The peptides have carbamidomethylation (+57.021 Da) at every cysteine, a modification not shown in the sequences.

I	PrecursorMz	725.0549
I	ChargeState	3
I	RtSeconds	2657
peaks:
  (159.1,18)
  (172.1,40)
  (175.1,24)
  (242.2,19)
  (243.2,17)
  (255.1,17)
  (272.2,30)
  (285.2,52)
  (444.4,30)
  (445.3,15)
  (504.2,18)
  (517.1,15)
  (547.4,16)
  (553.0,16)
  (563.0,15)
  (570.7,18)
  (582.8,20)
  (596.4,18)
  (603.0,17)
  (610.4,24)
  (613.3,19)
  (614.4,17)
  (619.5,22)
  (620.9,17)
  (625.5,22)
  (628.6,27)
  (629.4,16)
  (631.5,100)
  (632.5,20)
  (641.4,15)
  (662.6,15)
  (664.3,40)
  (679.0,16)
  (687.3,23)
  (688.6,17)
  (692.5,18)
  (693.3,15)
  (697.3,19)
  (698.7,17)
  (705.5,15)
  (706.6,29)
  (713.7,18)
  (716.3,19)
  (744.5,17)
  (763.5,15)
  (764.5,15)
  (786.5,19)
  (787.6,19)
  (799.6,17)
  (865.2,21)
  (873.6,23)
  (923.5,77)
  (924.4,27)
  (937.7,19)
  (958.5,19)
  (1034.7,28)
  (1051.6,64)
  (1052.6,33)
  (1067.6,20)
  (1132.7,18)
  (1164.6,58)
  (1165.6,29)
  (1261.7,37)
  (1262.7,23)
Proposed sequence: WLKEGGQLPPGHSVQDGVLR - 0.99
Formula: C97H153N29O28
Calculated mass: 2172.1440 Da
Intensity explained: 31%
Bonds covered: 8 of 19
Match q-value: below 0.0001
From protein: Basement membrane-specific heparan sulfate proteoglycan core protein (Hspg2, Q05793)
Position in protein: 2754-2773
Species: Mus musculus
Assignments: immonium W 159.1, y_1 175.1, a_2 272.2, y_4 444.4, b_5-18 or b_17(3+) 596.4, y_18(3+) 625.5, y_12(2+) 631.5, y_6 687.3, y_7 786.5, y_8 or y_17(2+) 873.6, y_18(2+) 937.7, y_10 1067.6, y_11 1164.6, y_11 13C 1165.6, y_12 1261.7, y_12 13C 1262.7

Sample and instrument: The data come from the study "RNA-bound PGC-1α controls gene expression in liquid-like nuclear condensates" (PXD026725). Sampled organism(s): Mus musculus. The study asks how the C-terminal domain of the transcriptional coactivator PGC-1α binds RNA and assembles protein complexes in muscle cells. Recombinant His-tagged PGC-1α CTD was used to pull down interacting proteins from C2C12 myotube nuclear extracts, with or without RNase treatment, against no-bait controls; TMT proteomics was also performed. Enzyme: trypsin. Fragments were measured at unit resolution, so match them within 0.5 m/z.